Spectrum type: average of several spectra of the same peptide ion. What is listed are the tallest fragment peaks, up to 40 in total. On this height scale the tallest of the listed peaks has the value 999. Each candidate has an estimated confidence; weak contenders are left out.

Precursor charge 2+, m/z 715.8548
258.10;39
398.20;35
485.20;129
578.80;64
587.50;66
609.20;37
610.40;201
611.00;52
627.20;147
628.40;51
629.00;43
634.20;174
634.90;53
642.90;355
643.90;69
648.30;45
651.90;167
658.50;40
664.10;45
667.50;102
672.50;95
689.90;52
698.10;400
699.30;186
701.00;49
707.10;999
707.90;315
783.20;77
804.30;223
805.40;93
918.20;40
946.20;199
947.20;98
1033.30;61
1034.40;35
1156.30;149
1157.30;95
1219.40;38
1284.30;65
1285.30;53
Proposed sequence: PNGENDRYPLQK (high, 99%)
Modified residues: none | Calculated monoisotopic mass: 1429.6950 Da | Bond coverage: 8 of 11 | Order taken from the database: G3-E4, N5-D6, P9-L10
Annotated peaks: 707.10 = p-H2O 2+, 642.90 = b11 2+, 804.30 = y6, 610.40 = y10 2+, 946.20 = b8, 1156.30 = b10, 627.20 = b6, 485.20 = y4, 667.50 = y11 2+, 947.20 = b8 isotope, 1157.30 = b10 isotope, 805.40 = y6 isotope, 783.20 = b7, 1284.30 = b11, 578.80 = b10 2+, 1033.30 = y8, 1285.30 = b11 isotope, 648.30 = y5, 918.20 = a8, 258.10 = y2-NH3, 1219.40 = y10, 609.20 = b6-H2O, 1034.40 = y8 isotope, 398.20 = b4

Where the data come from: Sample organism: Escherichia coli. Fragmentation by CID. Fragment masses are of low resolution, good to about 0.5 m/z.